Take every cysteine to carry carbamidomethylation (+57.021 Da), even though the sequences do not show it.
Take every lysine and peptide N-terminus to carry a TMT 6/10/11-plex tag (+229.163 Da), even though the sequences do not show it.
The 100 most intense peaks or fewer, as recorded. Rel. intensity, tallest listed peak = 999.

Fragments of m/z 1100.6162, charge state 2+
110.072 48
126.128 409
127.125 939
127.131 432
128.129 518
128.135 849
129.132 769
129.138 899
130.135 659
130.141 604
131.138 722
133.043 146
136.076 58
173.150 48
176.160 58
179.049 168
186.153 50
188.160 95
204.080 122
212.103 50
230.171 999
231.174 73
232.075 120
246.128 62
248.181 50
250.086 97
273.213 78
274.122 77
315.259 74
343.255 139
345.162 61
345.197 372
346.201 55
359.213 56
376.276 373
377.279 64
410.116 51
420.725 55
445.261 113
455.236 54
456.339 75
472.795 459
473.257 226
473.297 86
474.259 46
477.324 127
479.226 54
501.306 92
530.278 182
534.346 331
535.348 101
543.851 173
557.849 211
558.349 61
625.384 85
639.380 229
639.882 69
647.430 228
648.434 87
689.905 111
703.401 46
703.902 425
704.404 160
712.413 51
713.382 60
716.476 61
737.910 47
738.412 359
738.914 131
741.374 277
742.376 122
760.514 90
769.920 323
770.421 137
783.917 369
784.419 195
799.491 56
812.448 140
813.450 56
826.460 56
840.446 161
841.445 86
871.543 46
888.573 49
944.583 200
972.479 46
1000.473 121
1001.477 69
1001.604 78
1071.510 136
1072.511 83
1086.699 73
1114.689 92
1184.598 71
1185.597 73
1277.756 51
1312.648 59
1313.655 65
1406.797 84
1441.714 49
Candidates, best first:
1) DQGPNVCALQQILGTK [0.99]
Modifications: only the fixed ones; Chemical formula: C89[13C]8H164N24[15N]2O29S; Calculated monoisotopic mass: 2199.2087 Da; Intensity explained: 66%; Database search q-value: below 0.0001; Protein: Periostin (Postn, Q62009); Species: Mus musculus; Observed mass: 2199.218 Da; Order not fixed by the main ion series: P4-N5
Explained peaks: intact tag (230.171); reporter ion (127.125); reporter ion (129.138); reporter ion (128.135); reporter ion (129.132); reporter ion (131.138); reporter ion (130.135); reporter ion (130.141); reporter ion (128.129); reporter ion (127.131); reporter ion (126.128); y(1) (376.276); b(1) (345.197); y(3) (534.346); b(5) (741.374); y(4) (647.430); b(2) (473.257); b(3) (530.278); b(6) (840.446); imm. C(cam) (133.043); a(6) (812.448); b(8) (1071.510); y(2) (477.324); b(5) isotope (742.376); b(7) (1000.473); a(2) (445.261); y(3) isotope (535.348); y(5) (760.514); y(4) isotope (648.434); b(6) isotope (841.445); b(8) isotope (1072.511); b(9) isotope (1185.597); intact tag isotope (231.174); b(9) (1184.598); b(7) isotope (1001.477); b(10) isotope (1313.655); y(1) isotope (377.279); int(CAL) (345.162); a(5) (713.382); b(10) (1312.648); a(6) isotope (813.450); b(1) isotope (346.201); y(6) (888.573); y(6)-NH3 (871.543); b(2) isotope (474.259); a(7) (972.479)

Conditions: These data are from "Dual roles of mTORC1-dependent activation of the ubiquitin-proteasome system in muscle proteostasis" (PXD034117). The material is from Mus musculus. The sample: material: skeletal muscle. Peptides were produced with trypsin as the protease. Mass spectrometer: Q Exactive HF.